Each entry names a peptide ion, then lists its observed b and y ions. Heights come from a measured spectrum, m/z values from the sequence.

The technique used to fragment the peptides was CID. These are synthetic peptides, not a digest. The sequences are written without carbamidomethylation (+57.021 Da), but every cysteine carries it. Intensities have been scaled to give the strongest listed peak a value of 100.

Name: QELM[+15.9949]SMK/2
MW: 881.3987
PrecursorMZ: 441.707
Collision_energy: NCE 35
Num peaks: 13
147.113 20 y1
258.108 11 b2
278.153 11 y2
313.156 43 y5++
365.185 100 y3
371.193 7 b3
377.677 1 y6++
512.221 40 y4
518.228 6 b4
605.260 4 b5
625.305 37 y5
736.300 11 b6
754.347 20 y6

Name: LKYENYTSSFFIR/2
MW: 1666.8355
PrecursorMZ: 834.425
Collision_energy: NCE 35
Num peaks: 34
242.186 4 b2
288.203 2 y2
378.706 1 y6++
405.250 11 b3
406.203 2 b6++
429.229 1 y7++
435.271 10 y3
456.727 1 b7++
500.243 1 b8++
510.761 1 y8++
534.292 9 b4
582.340 11 y4
617.293 1 b10++
632.304 1 y10++
648.335 6 b5
669.372 18 y5
690.827 1 b11++
713.836 1 y11++
747.369 1 b12++
756.404 36 y6
777.883 25 y12++
811.398 14 b6
857.452 78 y7
912.446 8 b7
999.478 6 b8
1020.515 46 y8
1086.510 4 b9
1134.558 60 y9
1233.579 5 b10
1263.600 44 y10
1380.647 4 b11
1426.664 100 y11
1493.731 8 b12
1554.759 1 y12

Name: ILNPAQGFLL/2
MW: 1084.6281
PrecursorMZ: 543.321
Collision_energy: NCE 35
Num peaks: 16
227.175 11 b2
245.186 38 y2
341.218 63 b3
392.254 3 y3
438.271 2 b4
449.276 38 y4
509.308 38 b5
577.334 41 y5
637.367 56 b6
648.372 1 y6
694.388 3 b7
745.424 100 y7
841.457 56 b8
859.467 3 y8
954.541 39 b9
972.551 1 y9

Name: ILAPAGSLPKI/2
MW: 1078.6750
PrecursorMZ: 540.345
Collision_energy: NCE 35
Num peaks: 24
227.175 51 b2
260.197 3 y2
279.186 1 y5++
298.213 34 b3
343.216 1 y7++
357.250 19 y3
391.742 27 y8++
395.265 1 b4
427.261 62 y9++
466.302 3 b5
470.334 3 y4
474.797 3 b10++
483.803 3 y10++
523.324 2 b6
557.366 1 y5
610.356 2 b7
614.387 5 y6
685.424 3 y7
723.440 15 b8
782.477 100 y8
820.493 2 b9
853.514 80 y9
948.588 1 b10
966.598 3 y10

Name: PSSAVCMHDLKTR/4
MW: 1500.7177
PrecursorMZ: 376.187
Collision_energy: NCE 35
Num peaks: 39
135.425 1 y3+++
173.120 1 y4+++
175.119 1 y1
185.092 3 b2
202.634 1 y3++
211.462 1 y5+++
257.149 1 y6+++
259.176 100 y4++
272.124 1 b3
276.167 11 y2
300.829 1 y7+++
316.690 1 y5++
343.161 8 b4
354.172 7 y8+++
385.219 6 y6++
387.195 1 y9+++
404.262 6 y3
409.527 1 b11+++
410.874 1 y10+++
435.683 1 b8++
439.885 7 y11+++
442.230 5 b5
443.209 2 b12+++
450.740 17 y7++
468.896 10 y12+++
493.197 71 b9++
517.346 1 y4
530.755 15 y8++
549.739 1 b10++
580.289 4 y9++
602.260 1 b6
615.808 4 y10++
632.373 1 y5
659.324 1 y11++
664.310 1 b12++
733.301 1 b7
769.432 1 y6
870.360 1 b8
900.472 1 y7

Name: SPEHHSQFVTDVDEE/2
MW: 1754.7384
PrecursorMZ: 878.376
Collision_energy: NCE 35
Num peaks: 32
277.103 2 y2
314.135 2 b3
392.130 5 y3
451.194 5 b4
475.709 4 b8++
491.198 12 y4
525.244 5 b9++
575.767 12 b10++
588.253 6 b5
606.225 9 y5
633.281 46 b11++
653.283 3 y11++
675.284 5 b6
682.815 69 b12++
707.273 28 y6
721.813 8 y12++
740.329 91 b13++
786.334 10 y13++
803.343 34 b7
804.850 93 b14++
806.341 29 y7
834.860 18 y14++
950.411 35 b8
953.410 12 y8
1049.480 100 b9
1150.528 25 b10
1168.500 4 y10
1265.555 42 b11
1305.559 5 y11
1364.623 27 b12
1442.618 7 y12
1479.650 12 b13

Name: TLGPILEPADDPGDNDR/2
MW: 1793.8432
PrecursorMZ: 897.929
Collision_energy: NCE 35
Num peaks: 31
272.160 1 b3
290.146 1 y2
369.213 1 b4
404.189 3 y3
452.176 1 y8++
482.297 2 b5
519.216 2 y4
576.237 1 y5
595.381 7 b6
600.742 1 y11++
673.290 84 y6
713.826 1 y13++
724.424 23 b7
762.352 18 y14++
788.317 14 y7
790.863 38 y15++
821.477 19 b8
847.405 2 y16++
974.381 6 y9
1007.541 10 b10
1071.434 100 y10
1122.568 29 b11
1200.476 36 y11
1219.620 4 b12
1276.642 1 b13
1313.560 17 y12
1391.669 2 b14
1426.645 1 y13
1505.712 1 b15
1580.719 2 y15
1620.739 3 b16

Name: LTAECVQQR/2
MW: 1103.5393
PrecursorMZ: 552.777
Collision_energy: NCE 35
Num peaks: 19
175.119 7 y1
215.139 19 b2
286.176 7 b3
303.178 30 y2
345.671 12 y5++
410.193 7 y6++
415.219 23 b4
431.236 71 y3
445.711 74 y7++
496.235 49 y8++
530.305 51 y4
575.249 8 b5
674.318 22 b6
690.335 100 y5
802.376 17 b7
819.378 51 y6
890.415 100 y7
930.435 11 b8
991.463 9 y8

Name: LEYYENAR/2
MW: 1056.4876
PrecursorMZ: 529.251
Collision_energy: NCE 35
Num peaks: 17
175.119 1 y1
243.134 31 b2
245.124 1 y4++
246.156 4 y2
326.656 1 y5++
360.199 14 y3
406.197 14 b3
408.188 27 y6++
472.709 2 y7++
489.242 29 y4
569.261 8 b4
652.305 30 y5
698.303 7 b5
812.346 1 b6
815.368 100 y6
883.383 2 b7
944.411 4 y7

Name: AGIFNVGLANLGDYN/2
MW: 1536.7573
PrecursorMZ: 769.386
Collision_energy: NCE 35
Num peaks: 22
242.150 3 b3
296.124 11 y2
389.218 11 b4
411.151 4 y3
468.173 21 y4
503.261 15 b5
581.257 38 y5
602.330 60 b6
659.351 7 b7
695.299 68 y6
772.435 3 b8
843.472 52 b9
879.421 11 y8
936.442 100 y9
957.515 26 b10
1035.510 37 y10
1070.599 41 b11
1127.621 8 b12
1149.553 34 y11
1242.648 28 b13
1296.622 7 y12
1405.711 20 b14